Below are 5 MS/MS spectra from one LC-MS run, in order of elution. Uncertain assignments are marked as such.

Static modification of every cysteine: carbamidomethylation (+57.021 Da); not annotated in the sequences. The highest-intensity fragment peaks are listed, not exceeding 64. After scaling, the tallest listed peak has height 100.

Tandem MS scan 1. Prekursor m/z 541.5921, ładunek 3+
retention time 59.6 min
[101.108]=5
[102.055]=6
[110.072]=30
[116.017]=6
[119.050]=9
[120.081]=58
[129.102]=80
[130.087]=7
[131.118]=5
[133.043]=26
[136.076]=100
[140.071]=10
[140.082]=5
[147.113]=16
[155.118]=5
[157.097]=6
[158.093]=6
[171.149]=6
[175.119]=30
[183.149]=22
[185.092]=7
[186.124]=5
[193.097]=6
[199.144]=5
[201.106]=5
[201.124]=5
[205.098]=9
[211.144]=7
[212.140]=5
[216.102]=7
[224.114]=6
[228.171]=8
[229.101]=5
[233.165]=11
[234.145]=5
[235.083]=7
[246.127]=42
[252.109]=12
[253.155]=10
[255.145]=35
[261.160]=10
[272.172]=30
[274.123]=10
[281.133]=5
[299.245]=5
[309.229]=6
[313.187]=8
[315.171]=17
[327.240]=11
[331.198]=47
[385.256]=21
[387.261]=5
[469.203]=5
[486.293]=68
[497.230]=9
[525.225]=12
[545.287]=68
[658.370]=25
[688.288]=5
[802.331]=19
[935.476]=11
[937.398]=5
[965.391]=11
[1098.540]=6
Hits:
* CINHYGGYLCLPR, 99%
Fragment matches:
- 175.119: y1+ +R
- 272.172: y2+ +P
- 385.256: y3+ +L
- 545.287: y4+ +C
- 658.370: y5+ +L
- 935.476: y8+ +GGY
- 1098.540: y9+ +Y
- 274.123: b2+ +CI
- 525.225: b4+ +NH
- 688.288: b5+ +Y
- 802.331: b7+ +GG
- 965.391: b8+ +Y
- 158.093: y1-NH3+
- 255.145: y2-NH3+
- 133.043: a1+
- 246.127: a2+
- 497.230: a4+
- 937.398: a8+
- 183.149: int LP-CO
- 211.144: int LP
- 224.114: int NH-CO
- 252.109: int NH
- 110.072: H immonium
- 136.076: Y immonium

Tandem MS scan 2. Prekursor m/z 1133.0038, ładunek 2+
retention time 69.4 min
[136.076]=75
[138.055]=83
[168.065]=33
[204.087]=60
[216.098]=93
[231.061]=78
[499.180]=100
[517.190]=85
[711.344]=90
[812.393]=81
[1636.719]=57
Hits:
* DDANTIYTNCWVTGWGYTK, 60%
* something unlisted, 40%
Fragment matches:
- 711.344: y6+
- 812.393: y7+ +T
- 231.061: b2+ +DD
- 517.190: b5+ +ANT
- 499.180: b5-H2O+
- 216.098: int NT
- 136.076: Y immonium

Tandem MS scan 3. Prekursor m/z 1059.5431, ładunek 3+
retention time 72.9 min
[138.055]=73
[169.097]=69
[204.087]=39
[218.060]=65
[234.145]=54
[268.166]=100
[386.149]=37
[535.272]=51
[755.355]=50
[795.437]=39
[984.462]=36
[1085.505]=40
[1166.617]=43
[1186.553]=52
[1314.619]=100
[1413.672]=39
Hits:
* GCPAVLPIDHVYGTLGIVGATTTQGYSDVSK, 90%
Fragment matches:
- 234.145: y2+ +SK
- 535.272: y5+ +SDV
- 755.355: y7+ +GY
- 984.462: y9+ +TQ
- 1085.505: y10+ +T
- 1186.553: y11+ +T
- 1314.619: y13+ +GA
- 1413.672: y14+ +V
- 218.060: b2+ +GC
- 386.149: b4+ +PA
- 169.097: int PA
- 268.166: int PAV

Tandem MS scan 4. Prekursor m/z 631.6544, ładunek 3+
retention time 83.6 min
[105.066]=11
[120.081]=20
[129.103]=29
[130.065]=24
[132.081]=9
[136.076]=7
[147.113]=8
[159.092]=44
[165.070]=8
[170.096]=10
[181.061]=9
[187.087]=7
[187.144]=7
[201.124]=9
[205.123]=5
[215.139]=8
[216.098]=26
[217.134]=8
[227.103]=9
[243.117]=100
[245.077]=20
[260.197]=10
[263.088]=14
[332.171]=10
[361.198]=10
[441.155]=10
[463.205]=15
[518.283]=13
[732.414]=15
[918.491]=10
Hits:
* SQFPESWLWTIEELK, 90%
Fragment matches:
- 147.113: y1+ +K
- 260.197: y2+ +L
- 518.283: y4+ +EE
- 732.414: y6+ +TI
- 918.491: y7+ +W
- 216.098: b2+ +SQ
- 129.103: y1-H2O+
- 120.081: F immonium
- 159.092: W immonium

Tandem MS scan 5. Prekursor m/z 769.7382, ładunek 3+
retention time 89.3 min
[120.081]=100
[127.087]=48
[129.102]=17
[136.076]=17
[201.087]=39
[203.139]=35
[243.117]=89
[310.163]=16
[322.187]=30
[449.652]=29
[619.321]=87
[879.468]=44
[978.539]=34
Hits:
* AELEEIAFDPTLVFIPAEFR, 90%
Fragment matches:
- 322.187: y2+ +FR
- 619.321: y5+ +PAE
- 310.163: y5++
- 879.468: y7+ +FI
- 978.539: y8+ +V
- 201.087: b2+ +AE
- 120.081: F immonium

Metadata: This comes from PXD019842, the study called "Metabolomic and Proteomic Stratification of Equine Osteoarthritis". Sample: Equus caballus. Conditions of this sample: material: synovial fluid; extract: ProteoMiner depleted. The protein sample was treated with trypsin for digestion. Recorded on Q Exactive.